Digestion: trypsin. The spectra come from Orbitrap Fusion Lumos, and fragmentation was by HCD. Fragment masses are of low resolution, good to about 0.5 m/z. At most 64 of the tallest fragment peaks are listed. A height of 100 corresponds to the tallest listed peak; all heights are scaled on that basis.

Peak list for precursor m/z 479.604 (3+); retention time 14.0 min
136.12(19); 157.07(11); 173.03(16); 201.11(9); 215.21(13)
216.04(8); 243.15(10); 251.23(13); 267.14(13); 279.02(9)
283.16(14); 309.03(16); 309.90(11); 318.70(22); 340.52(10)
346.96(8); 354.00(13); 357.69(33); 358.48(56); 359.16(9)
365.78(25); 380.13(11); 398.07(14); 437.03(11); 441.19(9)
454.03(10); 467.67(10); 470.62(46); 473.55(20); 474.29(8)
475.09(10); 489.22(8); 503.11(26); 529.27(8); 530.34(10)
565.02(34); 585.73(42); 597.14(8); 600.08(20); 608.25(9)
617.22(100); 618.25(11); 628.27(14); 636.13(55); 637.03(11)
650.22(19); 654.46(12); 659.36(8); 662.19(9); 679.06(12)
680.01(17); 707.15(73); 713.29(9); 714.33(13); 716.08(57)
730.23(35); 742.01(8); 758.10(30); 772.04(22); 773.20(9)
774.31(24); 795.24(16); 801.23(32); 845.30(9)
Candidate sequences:
  HEIGQAAINSLRK 99%
Modifications: none | Matched intensity: 47% | Cleavages seen: 9 of 12 | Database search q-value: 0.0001 | Order taken from the database: S10-K13
Peak assignments: 283.16 b5++; 309.03 y5++; 318.70 b6++; 354.00 b7++; 365.78 y6++; 398.07 y3-H2O; 437.03 b4; 467.67 b9++; 473.55 prec-H2O+++; 503.11 y4; 529.27 y10++; 565.02 b5; 585.73 y11++; 617.22 y5; 618.25 y5 isotope; 636.13 b6; 637.03 b6 isotope; 650.22 y12++; 707.15 b7; 730.23 y6; 801.23 y7